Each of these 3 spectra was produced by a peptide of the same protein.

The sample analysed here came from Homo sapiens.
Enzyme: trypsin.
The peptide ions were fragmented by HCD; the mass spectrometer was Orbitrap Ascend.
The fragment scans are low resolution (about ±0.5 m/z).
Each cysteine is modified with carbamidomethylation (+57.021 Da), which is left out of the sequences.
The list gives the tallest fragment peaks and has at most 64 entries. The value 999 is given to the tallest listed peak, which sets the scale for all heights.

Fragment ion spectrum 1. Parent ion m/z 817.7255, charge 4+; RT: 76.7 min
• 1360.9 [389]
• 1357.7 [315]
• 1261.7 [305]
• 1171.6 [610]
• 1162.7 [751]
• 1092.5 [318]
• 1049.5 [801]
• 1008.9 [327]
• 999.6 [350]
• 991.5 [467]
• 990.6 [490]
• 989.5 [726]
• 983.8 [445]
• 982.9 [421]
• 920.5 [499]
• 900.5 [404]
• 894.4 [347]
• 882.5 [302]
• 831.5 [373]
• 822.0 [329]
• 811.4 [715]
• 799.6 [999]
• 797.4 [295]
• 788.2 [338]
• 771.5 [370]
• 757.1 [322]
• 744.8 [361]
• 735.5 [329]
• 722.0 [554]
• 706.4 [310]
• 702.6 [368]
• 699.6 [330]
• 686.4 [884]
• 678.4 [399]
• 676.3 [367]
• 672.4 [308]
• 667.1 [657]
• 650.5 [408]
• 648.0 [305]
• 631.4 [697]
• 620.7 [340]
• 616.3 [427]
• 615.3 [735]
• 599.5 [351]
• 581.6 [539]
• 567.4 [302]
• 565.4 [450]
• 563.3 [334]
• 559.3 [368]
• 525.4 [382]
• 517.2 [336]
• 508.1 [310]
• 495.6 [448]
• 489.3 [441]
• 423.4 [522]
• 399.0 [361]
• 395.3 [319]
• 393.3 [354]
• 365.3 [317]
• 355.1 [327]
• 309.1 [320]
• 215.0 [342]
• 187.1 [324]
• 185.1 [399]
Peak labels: 185.1: y1 | 615.3: y5 | 686.4: y6 | 799.6: y7 | 900.5: y8 | 1171.6: y11 | 1357.7: y13 | 678.4: b7 | 920.5: b9 | 525.4: b10 2+ | 1162.7: b11 | 1261.7: b12 | 631.4: b12 2+ | 1360.9: b13 | 999.6: b19 2+ | 1092.5: b21 2+ | 1049.5: b10 or b20 2+
Candidate: K(+8.01)GGISNILEELVVQPLLVSVSALTLATETVR(+10.01) (high, 99%)

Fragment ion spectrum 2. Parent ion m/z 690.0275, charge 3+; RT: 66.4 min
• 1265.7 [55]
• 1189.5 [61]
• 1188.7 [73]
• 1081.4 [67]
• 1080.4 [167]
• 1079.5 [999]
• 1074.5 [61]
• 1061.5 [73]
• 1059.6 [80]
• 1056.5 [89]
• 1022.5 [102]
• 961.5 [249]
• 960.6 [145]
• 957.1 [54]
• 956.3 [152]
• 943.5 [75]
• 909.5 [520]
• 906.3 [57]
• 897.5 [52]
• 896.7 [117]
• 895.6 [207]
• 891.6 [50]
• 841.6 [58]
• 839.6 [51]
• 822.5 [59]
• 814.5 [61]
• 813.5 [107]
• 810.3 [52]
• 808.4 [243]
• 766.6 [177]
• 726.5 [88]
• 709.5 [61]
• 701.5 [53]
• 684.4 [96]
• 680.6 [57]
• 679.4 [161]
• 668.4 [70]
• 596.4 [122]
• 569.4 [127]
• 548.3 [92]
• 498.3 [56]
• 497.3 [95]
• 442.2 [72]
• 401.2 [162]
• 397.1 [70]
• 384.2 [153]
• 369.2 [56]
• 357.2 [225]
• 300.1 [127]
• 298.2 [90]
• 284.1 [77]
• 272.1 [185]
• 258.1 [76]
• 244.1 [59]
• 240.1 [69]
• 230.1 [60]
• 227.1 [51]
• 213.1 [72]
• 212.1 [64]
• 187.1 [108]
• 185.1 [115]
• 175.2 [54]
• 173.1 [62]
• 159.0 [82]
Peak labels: 384.2: y3 | 497.3: y4 | 596.4: y5 | 709.5: y6 | 766.6: y7 | 895.6: y8 | 442.2: b5 | 961.5: b9 | 1074.5: b10 | 943.5: b9-H2O | 1056.5: b10-H2O | 684.4: parent-H2O 3+ | 896.7: y8 isotope
Candidate: LGGTIDDCELVEGLVLTQK(+8.01) (high, 99%)

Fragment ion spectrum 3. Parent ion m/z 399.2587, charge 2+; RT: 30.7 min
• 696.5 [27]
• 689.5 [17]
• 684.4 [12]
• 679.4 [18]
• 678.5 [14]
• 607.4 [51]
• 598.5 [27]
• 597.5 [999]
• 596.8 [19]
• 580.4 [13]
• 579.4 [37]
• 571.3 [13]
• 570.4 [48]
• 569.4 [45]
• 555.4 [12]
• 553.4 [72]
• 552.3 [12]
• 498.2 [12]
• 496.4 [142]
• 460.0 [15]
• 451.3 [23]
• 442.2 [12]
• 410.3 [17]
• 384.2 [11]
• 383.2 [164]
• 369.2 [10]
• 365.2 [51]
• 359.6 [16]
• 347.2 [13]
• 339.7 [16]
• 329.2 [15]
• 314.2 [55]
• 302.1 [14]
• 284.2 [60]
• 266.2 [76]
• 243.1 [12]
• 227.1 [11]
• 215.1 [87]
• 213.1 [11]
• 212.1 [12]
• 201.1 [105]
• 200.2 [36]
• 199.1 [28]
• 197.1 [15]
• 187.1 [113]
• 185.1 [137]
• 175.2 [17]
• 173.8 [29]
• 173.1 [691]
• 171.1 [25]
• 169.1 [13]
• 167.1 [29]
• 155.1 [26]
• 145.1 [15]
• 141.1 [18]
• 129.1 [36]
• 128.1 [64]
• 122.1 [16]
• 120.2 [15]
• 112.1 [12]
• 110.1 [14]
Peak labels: 185.1: y1 | 383.2: y3 | 496.4: y4 | 597.5: y5 | 696.5: y6 | 201.1: b2 | 167.1: y1-H2O | 266.2: y2-H2O | 365.2: y3-H2O | 579.4: y5-H2O | 173.1: a2 | 384.2: y3 isotope | 598.5: y5 isotope
Candidate: TVTIVVR(+10.01) (high, 99%)

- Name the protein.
  T-complex protein 1 subunit delta (CCT4, P50991).

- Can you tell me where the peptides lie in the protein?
  LGGTIDDCELVEGLVLTQK (214-232), TVTIVVR (385-391), KGGISNILEELVVQPLLVSVSALTLATETVR (497-527).

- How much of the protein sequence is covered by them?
  The peptides include 57 of the 539 residues of the protein (11%).